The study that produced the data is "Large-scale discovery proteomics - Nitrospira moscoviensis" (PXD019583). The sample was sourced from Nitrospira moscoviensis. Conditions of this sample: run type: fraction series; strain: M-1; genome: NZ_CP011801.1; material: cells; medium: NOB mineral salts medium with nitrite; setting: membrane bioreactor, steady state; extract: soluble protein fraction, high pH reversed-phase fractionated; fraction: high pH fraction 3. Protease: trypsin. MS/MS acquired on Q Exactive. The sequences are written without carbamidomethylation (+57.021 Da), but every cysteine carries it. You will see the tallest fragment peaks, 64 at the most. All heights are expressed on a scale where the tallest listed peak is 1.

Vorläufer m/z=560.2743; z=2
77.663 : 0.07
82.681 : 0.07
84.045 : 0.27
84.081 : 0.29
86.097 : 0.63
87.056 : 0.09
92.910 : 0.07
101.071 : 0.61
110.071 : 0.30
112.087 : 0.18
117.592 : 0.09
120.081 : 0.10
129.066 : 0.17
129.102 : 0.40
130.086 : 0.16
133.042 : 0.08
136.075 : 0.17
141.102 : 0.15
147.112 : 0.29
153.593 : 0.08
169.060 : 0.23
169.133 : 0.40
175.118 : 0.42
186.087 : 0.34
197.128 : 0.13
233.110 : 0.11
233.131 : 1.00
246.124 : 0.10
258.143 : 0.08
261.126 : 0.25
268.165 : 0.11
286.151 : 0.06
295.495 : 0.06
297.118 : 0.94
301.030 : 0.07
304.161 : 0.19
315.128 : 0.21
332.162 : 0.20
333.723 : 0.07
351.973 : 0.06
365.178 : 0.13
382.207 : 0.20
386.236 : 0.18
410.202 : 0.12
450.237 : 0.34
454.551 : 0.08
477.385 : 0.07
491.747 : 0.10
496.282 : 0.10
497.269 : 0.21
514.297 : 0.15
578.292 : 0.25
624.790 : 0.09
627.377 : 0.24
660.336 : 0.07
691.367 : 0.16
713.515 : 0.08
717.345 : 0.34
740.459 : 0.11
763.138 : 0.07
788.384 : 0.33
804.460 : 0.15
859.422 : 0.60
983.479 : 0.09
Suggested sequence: M[Oxidation]IAAGLNEER (confidence 99%)
PTMs: oxidation on M1
Formula: C45H78N14O17S
Precursor mass error: -4.4 ppm
Backbone bonds with an ion: 6 of 9
Source protein: Cobalt-precorrin-8X methylmutase (cbiC, A0A0K2GAX8)
Protein positions: 81-90
Taxon: Nitrospira moscoviensis
Neutral mass: 1118.534 Da
Residues the ladder does not order: M1-I2, L6-E8
Peak assignments: 175.118 -> y_1, 304.161 -> y_2, 660.336 -> y_5, 717.345 -> y_6, 788.384 -> y_7, 859.422 -> y_8, 261.126 -> b_2, 332.162 -> b_3, 286.151 -> y_2-18, 197.128 -> b_2-64, 268.165 -> b_3-64, 233.131 -> a_2, 84.045 -> immonium E-18, 86.097 -> immonium L/I, 87.056 -> immonium N, 112.087 -> immonium R-17
Probably mixed in: EGQLIQGM[Oxidation]VK, charge 2, m/z 559.79; its peaks: 147.112 -> y_1, 315.128 -> b_3, 450.237 -> y_4, 578.292 -> y_5, 804.460 -> y_7